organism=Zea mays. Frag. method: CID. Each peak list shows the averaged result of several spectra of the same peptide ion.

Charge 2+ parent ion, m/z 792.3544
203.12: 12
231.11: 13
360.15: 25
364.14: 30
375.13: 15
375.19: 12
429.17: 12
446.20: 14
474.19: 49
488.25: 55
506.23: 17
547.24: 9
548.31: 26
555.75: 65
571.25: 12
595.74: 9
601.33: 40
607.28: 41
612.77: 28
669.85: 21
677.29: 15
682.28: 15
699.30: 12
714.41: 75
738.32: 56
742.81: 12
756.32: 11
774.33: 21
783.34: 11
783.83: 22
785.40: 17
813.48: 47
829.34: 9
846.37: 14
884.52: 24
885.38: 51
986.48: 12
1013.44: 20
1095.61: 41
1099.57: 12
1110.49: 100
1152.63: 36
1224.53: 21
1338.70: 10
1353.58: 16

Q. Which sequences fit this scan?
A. VMENPQFMTMAER
Certainty: very high, 99%

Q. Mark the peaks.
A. 203.12 [a_2] | 231.11 [b_2] | 360.15 [b_3] | 375.13 [int. MEN] | 375.19 [y_3] | 446.20 [a_4] | 474.19 [b_4] | 506.23 [y_4] | 547.24 [y_9-NH3++] | 555.75 [y_9++] | 571.25 [b_5] | 607.28 [y_5] | 612.77 [y_10++] | 677.29 [y_11++] | 682.28 [b_6-NH3] | 699.30 [b_6] | 738.32 [y_6] | 742.81 [y_12++] | 783.34 [precursor-H2O++] | 783.83 [precursor-NH3++] | 829.34 [b_7-NH3] | 846.37 [b_7] | 885.38 [y_7] | 1013.44 [y_8] | 1110.49 [y_9] | 1224.53 [y_10] | 1353.58 [y_11]

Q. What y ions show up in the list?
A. y3, y4, y5, y6, y7, y8, y9, y10, y11 and y12.

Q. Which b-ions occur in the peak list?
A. b2, b3, b4, b5, b6 and b7.

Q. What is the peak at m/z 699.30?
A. That's b_6 at m/z 699.30, in other words the first 6 residues (VMENPQ), charge 1+.